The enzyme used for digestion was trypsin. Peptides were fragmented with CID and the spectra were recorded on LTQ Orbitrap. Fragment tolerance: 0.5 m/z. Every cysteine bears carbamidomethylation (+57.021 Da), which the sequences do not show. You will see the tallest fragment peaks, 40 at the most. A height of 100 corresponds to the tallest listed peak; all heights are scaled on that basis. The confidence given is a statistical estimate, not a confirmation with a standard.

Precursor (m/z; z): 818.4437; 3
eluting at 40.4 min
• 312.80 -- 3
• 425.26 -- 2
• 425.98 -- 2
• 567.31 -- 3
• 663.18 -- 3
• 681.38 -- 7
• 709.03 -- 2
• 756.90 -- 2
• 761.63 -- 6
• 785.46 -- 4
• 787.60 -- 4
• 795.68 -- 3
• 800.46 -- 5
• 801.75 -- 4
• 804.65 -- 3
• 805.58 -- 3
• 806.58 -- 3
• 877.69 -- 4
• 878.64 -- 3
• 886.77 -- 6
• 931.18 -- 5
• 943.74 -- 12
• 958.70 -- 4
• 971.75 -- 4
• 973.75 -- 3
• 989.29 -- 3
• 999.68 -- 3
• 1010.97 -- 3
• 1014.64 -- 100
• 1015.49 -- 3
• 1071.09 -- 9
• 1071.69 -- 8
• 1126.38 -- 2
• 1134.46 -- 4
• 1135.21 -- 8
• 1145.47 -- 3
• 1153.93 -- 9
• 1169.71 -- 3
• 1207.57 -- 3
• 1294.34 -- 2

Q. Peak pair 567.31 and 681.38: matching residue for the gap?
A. The step is 114.07; asparagine (N) has residue mass 114.04 and matches it.

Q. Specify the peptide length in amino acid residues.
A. A total of 22 residues.

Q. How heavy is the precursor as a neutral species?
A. With 1.00728 as the proton mass, (m/z − 1.00728) × 3 = 2452.309 Da.

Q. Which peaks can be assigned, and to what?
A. y5 (567.31) | y6 (681.38) | y10 (1207.57) | y11 (1294.34) | y18^2 (1014.64) | y19^2 (1071.09) | y20^2 (1135.21) | b4 (425.98) | b9 (989.29) | b16^2 (886.77) | b17^2 (943.74) | b21^2 (1153.93)

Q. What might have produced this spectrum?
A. IAQIPTEVHVASEFSYNPPLLK
Match confidence: secure
Other possibilities: none

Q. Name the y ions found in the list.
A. y5, y6, y10, y11, y18, y19 and y20.

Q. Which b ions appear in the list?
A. b4, b9, b16, b17 and b21.

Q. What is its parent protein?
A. Glutamine--fructose-6-phosphate aminotransferase [isomerizing] (glmS, A0A2T5INW7), residues 317 to 338.